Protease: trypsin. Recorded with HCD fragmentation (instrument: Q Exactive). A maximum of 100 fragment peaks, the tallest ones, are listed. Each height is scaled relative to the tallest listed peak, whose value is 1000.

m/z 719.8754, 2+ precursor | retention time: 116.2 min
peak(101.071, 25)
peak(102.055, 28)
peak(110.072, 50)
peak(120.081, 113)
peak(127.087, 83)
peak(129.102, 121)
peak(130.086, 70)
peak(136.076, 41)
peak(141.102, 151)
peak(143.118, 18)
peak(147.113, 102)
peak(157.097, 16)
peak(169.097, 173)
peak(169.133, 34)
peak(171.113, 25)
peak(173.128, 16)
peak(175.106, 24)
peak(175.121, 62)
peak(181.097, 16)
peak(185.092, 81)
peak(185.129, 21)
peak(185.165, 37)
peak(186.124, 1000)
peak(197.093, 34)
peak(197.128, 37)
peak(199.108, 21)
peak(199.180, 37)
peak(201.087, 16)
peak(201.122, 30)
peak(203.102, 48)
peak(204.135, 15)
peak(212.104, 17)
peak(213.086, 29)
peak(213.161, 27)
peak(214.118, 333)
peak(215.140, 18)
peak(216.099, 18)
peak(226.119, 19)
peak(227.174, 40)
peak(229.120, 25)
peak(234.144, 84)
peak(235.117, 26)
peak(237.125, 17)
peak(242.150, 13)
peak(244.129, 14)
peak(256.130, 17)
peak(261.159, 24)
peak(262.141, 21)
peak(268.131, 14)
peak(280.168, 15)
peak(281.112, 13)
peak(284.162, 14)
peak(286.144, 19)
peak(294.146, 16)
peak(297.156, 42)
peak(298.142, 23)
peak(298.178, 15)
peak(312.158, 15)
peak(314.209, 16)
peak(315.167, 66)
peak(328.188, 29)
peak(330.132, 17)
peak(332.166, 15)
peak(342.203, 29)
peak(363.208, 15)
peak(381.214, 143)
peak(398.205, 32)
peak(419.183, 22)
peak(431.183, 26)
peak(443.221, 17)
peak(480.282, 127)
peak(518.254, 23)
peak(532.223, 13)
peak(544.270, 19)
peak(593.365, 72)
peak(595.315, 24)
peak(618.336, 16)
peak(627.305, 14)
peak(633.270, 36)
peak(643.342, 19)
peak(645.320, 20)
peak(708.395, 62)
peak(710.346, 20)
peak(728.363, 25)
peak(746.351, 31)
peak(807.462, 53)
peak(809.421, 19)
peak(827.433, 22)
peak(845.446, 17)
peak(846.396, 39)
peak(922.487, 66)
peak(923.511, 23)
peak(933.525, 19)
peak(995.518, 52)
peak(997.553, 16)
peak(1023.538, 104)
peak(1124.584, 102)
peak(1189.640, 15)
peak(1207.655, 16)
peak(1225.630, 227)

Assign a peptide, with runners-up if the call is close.
NVTTTDVDIVFSK
Probability: 0.99

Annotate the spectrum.
120.081 immonium F; 129.102 y1-18; 130.086 y1-17; 147.113 y1; 173.128 int(VT-28); 175.106 int(TT-28); 185.092 int(TT-18); 185.165 int(IV-28); 186.124 a2; 197.093 b2-17; 201.122 int(VT); 203.102 int(TT); 213.161 int(IV); 214.118 b2; 229.120 int(DI); 234.144 y2; 297.156 b3-18; 298.142 b3-17; 315.167 b3; 328.188 int(VDI); 330.132 int(DVD); 381.214 y3; 398.205 b4-18; 480.282 y4; 593.365 y5; 708.395 y6; 807.462 y7; 922.487 y8; 1023.538 y9; 1124.584 y10; 1225.630 y11

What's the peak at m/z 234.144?
Ion: y2. m/z: 234.144. Corresponds to the last 2 residues (SK), charge 1+.